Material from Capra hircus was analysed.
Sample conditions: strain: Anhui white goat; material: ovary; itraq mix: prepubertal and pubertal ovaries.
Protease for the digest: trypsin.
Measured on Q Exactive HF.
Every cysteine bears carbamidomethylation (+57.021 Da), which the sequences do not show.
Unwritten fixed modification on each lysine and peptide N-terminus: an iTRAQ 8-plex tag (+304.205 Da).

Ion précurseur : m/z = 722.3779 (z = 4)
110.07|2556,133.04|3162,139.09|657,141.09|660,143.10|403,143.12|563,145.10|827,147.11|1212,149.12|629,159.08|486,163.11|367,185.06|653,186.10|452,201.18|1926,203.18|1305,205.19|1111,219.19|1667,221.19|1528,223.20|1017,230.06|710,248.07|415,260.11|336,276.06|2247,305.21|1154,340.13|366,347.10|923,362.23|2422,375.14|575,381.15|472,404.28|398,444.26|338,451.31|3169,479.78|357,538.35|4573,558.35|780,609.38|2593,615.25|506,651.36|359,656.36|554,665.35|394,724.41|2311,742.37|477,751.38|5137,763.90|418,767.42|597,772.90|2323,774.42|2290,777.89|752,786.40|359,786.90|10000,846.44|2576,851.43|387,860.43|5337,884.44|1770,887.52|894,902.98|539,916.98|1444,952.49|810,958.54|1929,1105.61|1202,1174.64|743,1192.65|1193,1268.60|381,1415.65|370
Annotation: 451.31 [y1], 538.35 [y2], 609.38 [y3], 724.41 [y4], 884.44 [y5], 362.23 [b1], 558.35 [b3], 774.42 [b5], 887.52 [b6], 958.54 [b7], 1105.61 [b8], 1192.65 [b9], 665.35 [b10++], 751.38 [b12++], 786.90 [b13++], 860.43 [b14++], 916.98 [b15++], 952.49 [b16++], 1174.64 [b9-H2O], 656.36 [b10-H2O++], 742.37 [b12-H2O++], 777.89 [b13-H2O++], 851.43 [b14-H2O++], 159.08 [int AS], 248.07 [int CD-CO], 260.11 [int VC], 276.06 [int CD], 340.13 [int SHD], 381.15 [int HDGA], 110.07 [imm H], 133.04 [imm C(cam)]
Potential peptides:
1) GPVTDLAFSHDGAFLAVCDASK | 99%
Error: -0.6 ppm
Matched intensity: 69%
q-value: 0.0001